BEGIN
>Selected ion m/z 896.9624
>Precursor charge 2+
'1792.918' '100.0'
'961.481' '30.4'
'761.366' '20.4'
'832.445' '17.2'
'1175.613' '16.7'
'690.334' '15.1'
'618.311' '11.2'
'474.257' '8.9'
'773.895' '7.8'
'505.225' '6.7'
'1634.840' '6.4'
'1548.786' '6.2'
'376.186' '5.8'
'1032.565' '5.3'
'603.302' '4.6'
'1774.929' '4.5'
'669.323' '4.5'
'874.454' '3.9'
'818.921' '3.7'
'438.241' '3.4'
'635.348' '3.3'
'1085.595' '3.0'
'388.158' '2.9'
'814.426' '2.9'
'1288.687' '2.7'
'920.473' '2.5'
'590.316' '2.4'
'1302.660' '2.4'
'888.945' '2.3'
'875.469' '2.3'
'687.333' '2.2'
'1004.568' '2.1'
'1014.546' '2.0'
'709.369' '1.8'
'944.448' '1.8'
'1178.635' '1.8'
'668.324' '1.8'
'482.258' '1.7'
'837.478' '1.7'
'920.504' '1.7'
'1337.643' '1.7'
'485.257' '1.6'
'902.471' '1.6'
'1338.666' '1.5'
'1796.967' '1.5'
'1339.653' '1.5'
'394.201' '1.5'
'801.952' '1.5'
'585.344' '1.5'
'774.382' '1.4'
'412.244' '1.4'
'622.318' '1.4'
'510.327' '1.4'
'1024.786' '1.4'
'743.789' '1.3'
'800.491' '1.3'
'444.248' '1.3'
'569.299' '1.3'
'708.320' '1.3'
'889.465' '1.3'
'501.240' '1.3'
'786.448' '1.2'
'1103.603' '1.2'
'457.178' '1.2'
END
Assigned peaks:
ion	m/z
precursor	1792.918
y9	961.481
y7	761.366
b6	832.445
y10	1175.613
y6	690.334
b5	618.311
y4	474.257
y13(2+)	773.895
b4	505.225
b3	376.186
b8	1032.565
y5	603.302
y8	874.454
b9-H2O	1085.595
b6-H2O	814.426
y11	1288.687
a5	590.316
b11-NH3	1302.660
a8	1004.568
b8-H2O	1014.546
y12(2+)	709.369
y9-NH3	944.448
b9	1103.603
ID: FVEEIK[+86.0368]SIASEPTEK
Certainty: good, 90%
Chemical formula: C80H129N17O29; Precursor error: -2.2 ppm; Bonds covered: 10 of 14; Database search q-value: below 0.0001; Protein match: Integrin alpha-1 (Itga1, Q3V3R4); Location: 323-337; Organism: Mus musculus; Stretches of unproven order: F1-V2, P12-K15

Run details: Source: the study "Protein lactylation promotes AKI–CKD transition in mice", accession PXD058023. The specimen is from Mus musculus. The sample: material: kidney. The proteins were cleaved with trypsin. The data come from timsTOF Pro. These are deconvoluted peaks, so an ion of higher charge, the precursor included, can appear at its 1+ m/z.